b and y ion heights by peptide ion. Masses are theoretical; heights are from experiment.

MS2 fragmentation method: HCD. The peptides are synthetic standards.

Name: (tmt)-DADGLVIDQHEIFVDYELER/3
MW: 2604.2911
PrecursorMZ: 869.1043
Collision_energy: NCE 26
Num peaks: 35
175.119 11 y1
345.197 2 b1
417.246 6 y3
531.261 14 b3
546.288 3 y4
588.283 3 b4
647.335 41 b10 2+
701.367 17 b5
709.352 28 y5
711.857 100 b11 2+
725.354 28 y11 2+
768.399 60 b12 2+
789.383 19 y12 2+
800.435 31 b6
824.378 20 y6
841.933 23 b13 2+
846.897 12 y13 2+
891.467 12 b14 2+
903.439 7 y14 2+
913.519 12 b7
923.447 22 y7
948.981 23 b15 2+
952.973 3 y15 2+
1028.546 46 b8
1030.512 6 b16 2+
1038.026 11 y17 2+
1070.515 50 y8
1095.034 8 b17 2+
1095.539 10 y18 2+
1156.605 27 b9
1183.599 42 y9
1216.097 6 b19 2+
1312.642 33 y10
1449.701 10 y11
1692.786 2 y13

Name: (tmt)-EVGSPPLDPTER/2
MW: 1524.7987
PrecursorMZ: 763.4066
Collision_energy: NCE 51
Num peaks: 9
175.119 99 y1
304.162 12 y2
359.213 100 b1
405.209 7 y3
458.281 21 b2
502.262 86 y4
515.303 42 b3
602.335 34 b4
699.387 2 b5

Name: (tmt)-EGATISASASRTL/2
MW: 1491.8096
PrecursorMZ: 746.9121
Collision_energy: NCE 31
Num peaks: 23
233.150 20 y2
359.213 75 b1
389.251 4 y3
416.234 16 b2
476.283 6 y4
487.271 34 b3
547.320 6 y5
588.319 32 b4
630.841 100 b11 2+
634.352 9 y6
681.365 37 b12 2+
701.403 38 b5
705.389 11 y7
788.435 20 b6
792.421 31 y8
859.472 16 b7
905.505 11 y9
946.504 13 b8
1006.553 16 y10
1017.541 9 b9
1077.590 6 y11
1104.573 6 b10
1134.611 36 y12

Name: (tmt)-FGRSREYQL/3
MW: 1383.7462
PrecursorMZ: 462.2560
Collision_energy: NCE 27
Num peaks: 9
132.102 46 y1
260.160 7 y2
295.684 32 b3 2+
417.251 43 b5 2+
423.224 14 y3
481.772 43 b6 2+
563.304 100 b7 2+
627.333 21 b8 2+
795.400 18 y6

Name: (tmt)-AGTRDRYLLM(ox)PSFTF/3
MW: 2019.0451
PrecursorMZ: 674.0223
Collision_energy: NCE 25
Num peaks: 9
120.081 37 imm(F)
166.086 87 y1
267.134 100 y2
365.706 87 b5 2+
443.756 12 b6 2+
638.372 25 b9 2+
711.890 62 b10 2+
877.466 50 b13 2+
927.990 37 b14 2+

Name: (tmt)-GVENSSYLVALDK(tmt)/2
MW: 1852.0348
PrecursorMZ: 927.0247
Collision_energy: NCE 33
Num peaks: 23
287.192 11 b1
376.276 100 y1
386.260 17 b2
491.303 20 y2
515.303 19 b3
604.387 17 y3
629.346 12 b4
675.424 32 y4
716.378 8 b5
774.492 15 y5
803.410 12 b6
887.576 10 y6
966.473 17 b7
1050.640 5 y7
1079.557 19 b8
1137.672 4 y8
1178.625 18 b9
1224.704 4 y9
1249.663 10 b10
1338.747 4 y10
1362.747 4 b11
1467.789 3 y11
1477.774 13 b12

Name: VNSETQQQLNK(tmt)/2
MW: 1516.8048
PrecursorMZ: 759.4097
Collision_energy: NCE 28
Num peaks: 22
214.119 18 b2
301.151 11 b3
376.276 41 y1
430.193 12 b4
430.264 3 y5 2+
490.319 100 y2
494.293 4 y6 2+
531.241 7 b5
544.817 11 y7 2+
603.403 71 y3
652.854 19 y9 2+
659.299 14 b6
709.875 7 y10 2+
731.461 66 y4
787.358 15 b7
859.520 55 y5
915.417 13 b8
987.578 25 y6
1028.501 7 b9
1088.626 22 y7
1142.544 4 b10
1304.701 5 y9

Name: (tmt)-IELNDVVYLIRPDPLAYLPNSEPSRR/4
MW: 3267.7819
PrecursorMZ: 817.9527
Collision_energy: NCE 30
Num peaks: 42
175.119 8 y1
258.156 24 y4 2+
343.254 5 b1
366.193 1 y6 2+
471.741 28 y8 2+
472.297 4 b2
500.604 1 y13 3+
515.305 5 y4
528.283 5 y9 2+
585.381 2 b3
609.815 2 y10 2+
644.347 1 y5
645.333 2 y11 2+
661.025 1 y17 3+
698.720 2 y18 3+
699.424 1 b4
731.379 1 y6
750.402 100 y13 2+
779.464 8 b11 2+
814.451 24 b5
845.422 2 y7
856.442 12 y15 2+
857.462 4 y22 3+
885.504 86 b13 2+
895.477 3 y23 3+
913.519 8 b6
933.171 5 y24 3+
942.475 23 y8
976.186 10 y25 3+
990.572 7 b15 2+
1012.588 10 b7
1026.091 31 b16 2+
1032.231 10 b25 3+
1055.559 1 y9
1107.622 33 b17 2+
1129.108 1 y19 2+
1164.164 25 b18 2+
1175.651 3 b8
1269.712 1 b20 2+
1288.735 2 b9
1313.228 1 b21 2+
1377.749 9 b22 2+